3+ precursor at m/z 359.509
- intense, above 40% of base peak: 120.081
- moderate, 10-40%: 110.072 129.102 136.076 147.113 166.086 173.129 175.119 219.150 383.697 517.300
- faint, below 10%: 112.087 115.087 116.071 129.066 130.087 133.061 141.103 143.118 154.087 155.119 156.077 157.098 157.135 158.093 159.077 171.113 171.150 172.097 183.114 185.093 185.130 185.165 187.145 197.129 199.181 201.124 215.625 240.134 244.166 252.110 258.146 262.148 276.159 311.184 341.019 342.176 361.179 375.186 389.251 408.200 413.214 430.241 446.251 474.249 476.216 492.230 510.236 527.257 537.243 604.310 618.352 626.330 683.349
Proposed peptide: FVM[Oxidation]GVNHEK
Match probability: 0.70
Other candidates: none of these, probability 0.30
Measured neutral mass: 1075.505 Da
Matched peaks: y1 at 147.113, y2 at 276.159, y3 at 413.214, y4 at 527.257, y5 at 626.330, y6 at 683.349, y6(2+) at 342.176, y1-H2O at 129.102, y1-NH3 at 130.087, y2-H2O at 258.146, y4-NH3 at 510.236, a2 at 219.150, internal GVNH at 408.200, imm. H at 110.072, imm. F at 120.081

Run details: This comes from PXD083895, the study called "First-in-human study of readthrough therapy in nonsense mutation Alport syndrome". Derived from Homo sapiens. Sample conditions: material: laser-microdissected glomeruli from FFPE kidney biopsy. Protease for the digest: trypsin. Instrument: Orbitrap Fusion Lumos; fragmentation: HCD.